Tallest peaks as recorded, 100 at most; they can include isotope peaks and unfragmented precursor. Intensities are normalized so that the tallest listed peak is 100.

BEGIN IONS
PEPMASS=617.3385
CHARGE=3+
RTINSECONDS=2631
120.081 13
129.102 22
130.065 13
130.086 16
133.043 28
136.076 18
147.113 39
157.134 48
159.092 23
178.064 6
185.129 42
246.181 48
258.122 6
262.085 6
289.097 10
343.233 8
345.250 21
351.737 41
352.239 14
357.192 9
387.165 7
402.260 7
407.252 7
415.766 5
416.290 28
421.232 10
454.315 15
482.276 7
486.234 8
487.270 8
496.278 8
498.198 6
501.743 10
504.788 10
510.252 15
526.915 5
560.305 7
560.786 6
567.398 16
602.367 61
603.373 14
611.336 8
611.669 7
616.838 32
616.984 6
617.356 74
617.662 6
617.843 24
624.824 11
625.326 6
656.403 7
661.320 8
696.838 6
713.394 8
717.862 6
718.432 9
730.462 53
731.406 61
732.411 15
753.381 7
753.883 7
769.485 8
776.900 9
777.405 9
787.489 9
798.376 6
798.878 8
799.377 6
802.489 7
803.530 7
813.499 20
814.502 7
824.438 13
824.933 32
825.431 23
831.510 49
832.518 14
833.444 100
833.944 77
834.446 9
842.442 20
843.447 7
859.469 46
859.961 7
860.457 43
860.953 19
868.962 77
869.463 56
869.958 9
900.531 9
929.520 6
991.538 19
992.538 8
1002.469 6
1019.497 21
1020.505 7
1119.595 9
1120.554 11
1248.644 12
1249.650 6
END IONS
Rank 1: LALRLYTC(cam)QEWAVVK (0.99)
Calculated monoisotopic mass: 1848.9920 Da | Bond coverage: 14 of 14 | Measured neutral mass: 1848.994 Da
Matched peaks:
147.113,y1
246.181,y2
345.250,y3
416.290,y4
602.367,y5
731.406,y6
859.469,y7
1019.497,y8
510.252,y8²⁺
1120.554,y9
776.900,y12²⁺
833.444,y13²⁺
868.962,y14²⁺
185.129,b2
454.315,b4
567.398,b5
730.462,b6
831.510,b7
991.538,b8
496.278,b8²⁺
1119.595,b9
560.305,b9²⁺
1248.644,b10
624.824,b10²⁺
717.862,b11²⁺
753.381,b12²⁺
129.102,y1-H2O
130.086,y1-NH3
713.394,y6-H2O
842.442,y7-NH3
421.232,y7-H2O²⁺
1002.469,y8-NH3
501.743,y8-NH3²⁺
824.438,y13-H2O²⁺
824.933,y13-NH3²⁺
860.457,y14-NH3²⁺
813.499,b7-H2O
407.252,b7-H2O²⁺
487.270,b8-H2O²⁺
157.134,a2
611.336,precursor-H2O³⁺
258.122,int. WA
262.085,int. TC(cam)
289.097,int. C(cam)Q
357.192,int. WAV
387.165,int. EWA
486.234,int. EWAV
133.043,Imm-C(cam)
136.076,Imm-Y
159.092,Imm-W
603.373,y5 13C
611.669,precursor-H2O³⁺ 13C
625.326,b10²⁺ 13C
732.411,y6 13C
753.883,b12²⁺ 13C
777.405,y12²⁺ 13C
814.502,b7-H2O 13C
825.431,y13-NH3²⁺ 13C
832.518,b7 13C
833.944,y13²⁺ 13C
834.446,y13²⁺ 13C2
843.447,y7-NH3 13C
860.953,y14-NH3²⁺ 13C
869.463,y14²⁺ 13C
869.958,y14²⁺ 13C2
992.538,b8 13C
1020.505,y8 13C
1249.650,b10 13C

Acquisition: Recorded for this sample: run type: standard. Precursors were fragmented using HCD. The sample consists of synthetic peptides.